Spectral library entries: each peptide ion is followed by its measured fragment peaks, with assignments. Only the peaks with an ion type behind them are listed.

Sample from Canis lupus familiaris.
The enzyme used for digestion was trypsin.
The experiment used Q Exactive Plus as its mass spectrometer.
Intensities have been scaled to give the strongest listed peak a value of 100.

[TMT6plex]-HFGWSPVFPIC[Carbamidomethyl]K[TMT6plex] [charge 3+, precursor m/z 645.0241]
110.072	57 <imm(H)>
120.081	100 <imm(F)>
133.043	11 <imm(C(cam))>
159.092	26 <imm(W)>
169.134	33 <int. PV-CO>
183.149	42 <int. PI-CO>
197.129	19 <int. PV>
211.144	11 <int. PI>
230.170	85 <intact tag>
367.229	27 <b1>
373.725	27 <y4++>
376.275	62 <y1>
413.713	30 <b5-H2O++>
422.718	20 <b5++>
447.259	14 <y5++>
462.244	12 <b6-H2O++>
514.302	12 <b2>
536.306	83 <y2>
571.316	18 <b3>
649.389	32 <y3>
729.405	13 <a4>
746.443	76 <y4>
757.401	15 <b4>
826.418	26 <b5-H2O>
844.430	25 <b5>
893.517	12 <y5>
1040.563	13 <b7>
How sure: high

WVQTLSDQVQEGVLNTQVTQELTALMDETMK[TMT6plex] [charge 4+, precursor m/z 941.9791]
101.071	31 <imm(Q)>
102.055	8 <imm(E)>
104.053	13 <imm(M)>
159.092	26 <imm(W)>
212.103	16 <int. QT-H2O>
216.098	9 <int. NT>
228.134	24 <int. VQ>
230.114	38 <int. QT>
230.170	26 <intact tag>
245.077	9 <int. DE>
247.075	11 <int. MD>
258.108	26 <int. QE>
258.161	34 <a2>
286.154	14 <b2>
311.172	13 <int. VQT-H2O>
315.130	13 <int. QEG>
329.182	14 <int. VQT>
331.125	9 <int. SDQ>
359.156	15 <int. TQE>
376.276	100 <y1>
414.212	22 <b3>
497.252	10 <b4-H2O>
507.317	70 <y2>
515.263	12 <b4>
608.365	62 <y3>
610.338	13 <b5-H2O>
628.346	11 <b5>
719.400	13 <y4-H2O>
737.409	35 <y4>
834.427	9 <y5-H2O>
852.433	73 <y5>
958.464	14 <b8>
965.467	8 <y6-H2O>
983.474	52 <y6>
1057.529	14 <b9>
1096.559	22 <y7>
1167.594	17 <y8>
1268.643	14 <y9>
How sure: high

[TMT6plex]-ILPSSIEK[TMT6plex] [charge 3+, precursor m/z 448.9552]
102.055	6 <imm(E)>
173.128	17 <int. SI-CO>
201.123	4 <int. SI>
230.170	47 <intact tag>
244.157	7 <y2-H2O++>
315.259	17 <a1>
343.254	55 <b1>
376.275	70 <y1>
428.344	6 <a2>
456.338	94 <b2>
487.308	16 <y2-H2O>
505.318	100 <y2>
618.402	10 <y3>
622.413	17 <b4-H2O>
640.424	16 <b4>
699.459	12 <a5>
705.436	5 <y4>
709.444	21 <b5-H2O>
727.455	24 <b5>
How sure: high